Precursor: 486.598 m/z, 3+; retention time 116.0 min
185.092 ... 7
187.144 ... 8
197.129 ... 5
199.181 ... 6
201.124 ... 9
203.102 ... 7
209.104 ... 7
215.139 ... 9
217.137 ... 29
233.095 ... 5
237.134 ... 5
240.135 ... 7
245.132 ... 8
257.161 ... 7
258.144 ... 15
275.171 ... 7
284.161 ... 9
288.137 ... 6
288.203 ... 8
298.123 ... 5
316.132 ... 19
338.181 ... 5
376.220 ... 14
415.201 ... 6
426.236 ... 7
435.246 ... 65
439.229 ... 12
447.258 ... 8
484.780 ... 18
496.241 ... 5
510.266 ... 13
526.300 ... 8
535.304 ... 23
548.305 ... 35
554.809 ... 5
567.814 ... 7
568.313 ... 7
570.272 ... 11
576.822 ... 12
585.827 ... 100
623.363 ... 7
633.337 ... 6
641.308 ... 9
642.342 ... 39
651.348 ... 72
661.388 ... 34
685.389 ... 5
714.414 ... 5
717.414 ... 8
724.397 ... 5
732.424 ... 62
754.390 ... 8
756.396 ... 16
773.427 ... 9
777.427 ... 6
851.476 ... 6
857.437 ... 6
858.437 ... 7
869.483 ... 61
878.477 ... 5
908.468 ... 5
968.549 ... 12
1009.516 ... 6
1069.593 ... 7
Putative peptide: [Carbamyl]-LMTTVHAITATQK
Conf.: secure
Other contenders: none
Modifications: carbamylation on the N-terminus
Formula: C62H108N18O20S
Share of listed intensity explained: 73%
Cleavages seen: 11 of 12
Protein: Glyceraldehyde-3-phosphate dehydrogenase (GAPDH, P04406)
Location: 174-186
Species: Homo sapiens
Fragment ions: {"y2": 275.17, "y3": 376.22, "y4": 447.26, "y5": 548.31, "y6": 661.39, "y7": 732.42, "y8": 869.48, "y8++": 435.25, "y9": 968.55, "y9++": 484.78, "y10": 1069.59, "y10++": 535.30, "y11++": 585.83, "y12++": 651.35, "b2": 288.14, "y2-H2O": 257.16, "y2-NH3": 258.14, "y7-H2O": 714.41, "y8-H2O": 851.48, "y10-H2O++": 526.30, "y11-H2O++": 576.82, "y12-H2O++": 642.34, "int TT-H2O": 185.09, "int IT-CO": 187.14, "int IT-H2O": 197.13, "int TV": 201.12, "int TT": 203.10, "int HA": 209.10, "int IT": 215.14, "int MT": 233.10, "int VH": 237.13, "int TVH": 338.18, "int TTVH": 439.23}

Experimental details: Species of origin: Homo sapiens. Conditions of this sample: run type: fraction series; material: cell lysate tryptic digest; method: 2D SCX-RP UHPLC-MS/MS, long gradients; fraction: SCX 20 mM salt step. The spectra were recorded with HCD fragmentation.